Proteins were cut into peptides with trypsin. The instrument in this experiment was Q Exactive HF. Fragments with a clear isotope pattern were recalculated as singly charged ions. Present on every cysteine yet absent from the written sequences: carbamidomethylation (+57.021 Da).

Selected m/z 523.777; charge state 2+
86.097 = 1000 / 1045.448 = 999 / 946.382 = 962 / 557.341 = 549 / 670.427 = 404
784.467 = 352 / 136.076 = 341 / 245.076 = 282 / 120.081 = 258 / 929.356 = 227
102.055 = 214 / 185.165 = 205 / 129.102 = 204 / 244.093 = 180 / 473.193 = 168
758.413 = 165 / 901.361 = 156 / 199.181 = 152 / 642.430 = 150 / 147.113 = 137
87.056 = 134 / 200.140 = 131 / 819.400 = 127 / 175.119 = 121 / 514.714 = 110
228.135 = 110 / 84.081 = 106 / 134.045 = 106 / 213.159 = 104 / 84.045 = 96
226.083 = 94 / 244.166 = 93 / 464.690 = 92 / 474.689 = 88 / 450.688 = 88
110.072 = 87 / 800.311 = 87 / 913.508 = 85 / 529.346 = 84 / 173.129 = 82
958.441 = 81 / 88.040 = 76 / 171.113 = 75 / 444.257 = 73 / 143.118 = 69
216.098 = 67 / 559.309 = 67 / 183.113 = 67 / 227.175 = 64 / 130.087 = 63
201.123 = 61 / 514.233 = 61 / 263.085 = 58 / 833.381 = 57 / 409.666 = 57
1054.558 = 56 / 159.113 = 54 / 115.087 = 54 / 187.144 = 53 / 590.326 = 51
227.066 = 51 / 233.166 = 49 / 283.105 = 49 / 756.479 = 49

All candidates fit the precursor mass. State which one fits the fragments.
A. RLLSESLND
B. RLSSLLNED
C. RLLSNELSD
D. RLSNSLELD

RLSSLLNED, labeled B.

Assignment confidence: secure, 98%
Peak labels: y1 at 134.045; y2 at 263.085; b4 at 444.257; b5 at 557.341; b6 at 670.427; b7 at 784.467; b8 at 913.508; y2-H2O at 245.076; y4-NH3 at 473.193; a5 at 529.346; a6 at 642.430; a7 at 756.479; imm. E-H2O at 84.045; imm. L/I at 86.097; imm. N at 87.056; imm. D at 88.040; imm. E at 102.055